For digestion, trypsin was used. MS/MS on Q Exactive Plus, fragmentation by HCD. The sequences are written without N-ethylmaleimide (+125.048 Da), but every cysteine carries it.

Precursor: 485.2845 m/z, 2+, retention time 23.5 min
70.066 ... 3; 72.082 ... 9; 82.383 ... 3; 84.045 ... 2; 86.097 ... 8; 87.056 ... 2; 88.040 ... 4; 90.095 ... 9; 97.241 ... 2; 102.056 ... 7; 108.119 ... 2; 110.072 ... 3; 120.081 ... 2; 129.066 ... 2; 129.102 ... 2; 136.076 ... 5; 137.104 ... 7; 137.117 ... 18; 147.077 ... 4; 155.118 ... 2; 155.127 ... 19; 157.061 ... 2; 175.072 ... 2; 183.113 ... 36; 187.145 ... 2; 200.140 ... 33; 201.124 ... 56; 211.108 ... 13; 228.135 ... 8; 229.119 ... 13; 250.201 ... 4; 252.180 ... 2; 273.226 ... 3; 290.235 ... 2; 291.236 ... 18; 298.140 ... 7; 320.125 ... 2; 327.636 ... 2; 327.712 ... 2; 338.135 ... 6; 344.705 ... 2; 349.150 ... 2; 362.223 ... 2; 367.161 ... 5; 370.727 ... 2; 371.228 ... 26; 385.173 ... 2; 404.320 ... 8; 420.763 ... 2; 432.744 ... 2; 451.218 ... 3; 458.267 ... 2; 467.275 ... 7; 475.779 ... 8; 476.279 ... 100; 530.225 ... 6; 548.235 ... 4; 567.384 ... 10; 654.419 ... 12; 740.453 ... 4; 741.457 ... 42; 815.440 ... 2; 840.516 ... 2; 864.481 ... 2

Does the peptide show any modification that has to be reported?
Yes, namely a heavy SILAC label on K7 and a heavy SILAC label on K8.

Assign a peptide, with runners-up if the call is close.
EVSSYIK(+8.01)K(+8.01) (99%)

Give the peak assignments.
- 72.082: imm V
- 84.045: imm E-H2O
- 86.097: imm L/I
- 102.056: a1
- 136.076: imm Y
- 137.117: y1-H2O
- 147.077: int. SS-CO
- 155.127: y1
- 157.061: int. SS-H2O
- 175.072: int. SS
- 201.124: a2
- 211.108: b2-H2O
- 229.119: b2
- 250.201: int. IK(+8.01)
- 273.226: y2-H2O
- 291.236: y2
- 298.140: b3-H2O
- 320.125: int. SSY-H2O
- 327.712: y5 2+
- 338.135: int. SSY
- 362.223: y6-H2O 2+
- 371.228: y6 2+
- 385.173: b4-H2O
- 404.320: y3
- 420.763: y7 2+
- 451.218: int. SSYI
- 476.279: prec-H2O 2+
- 548.235: b5-H2O
- 567.384: y4
- 654.419: y5
- 815.440: b7
- 840.516: y7

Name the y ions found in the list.
y1, y2, y3, y4, y5, y6 and y7.

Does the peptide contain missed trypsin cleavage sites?
Zero missed sites.